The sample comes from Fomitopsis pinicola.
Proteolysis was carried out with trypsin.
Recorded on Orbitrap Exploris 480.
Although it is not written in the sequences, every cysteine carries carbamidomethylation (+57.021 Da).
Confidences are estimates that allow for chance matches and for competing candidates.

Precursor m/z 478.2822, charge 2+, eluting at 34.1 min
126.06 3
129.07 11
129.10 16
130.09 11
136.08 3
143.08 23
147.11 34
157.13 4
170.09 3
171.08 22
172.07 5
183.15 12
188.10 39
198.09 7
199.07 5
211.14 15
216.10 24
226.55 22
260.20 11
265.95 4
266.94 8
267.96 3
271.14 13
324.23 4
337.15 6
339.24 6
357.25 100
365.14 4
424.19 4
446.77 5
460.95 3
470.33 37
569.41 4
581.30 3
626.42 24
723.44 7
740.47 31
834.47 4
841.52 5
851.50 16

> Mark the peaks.
147.11 y1; 260.20 y2; 357.25 y3; 470.33 y4; 569.41 y5; 626.42 y6; 740.47 y7; 841.52 y8; 216.10 b2; 129.10 y1-H2O; 130.09 y1-NH3; 339.24 y3-H2O; 723.44 y7-NH3; 198.09 b2-H2O; 199.07 b2-NH3; 581.30 b6-H2O; 188.10 a2; 172.07 NG internal; 183.15 LP-CO internal; 211.14 LP internal; 271.14 NGV internal; 324.23 LPL internal

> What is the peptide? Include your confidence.
NTNGVLPLK [0.99]

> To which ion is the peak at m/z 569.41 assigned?
The peak at m/z 569.41 comes from y5, that is, the last 5 residues (VLPLK), charge 1+.

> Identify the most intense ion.
The m/z 357.25 peak is y3, meaning the last 3 residues (PLK), charge 1+.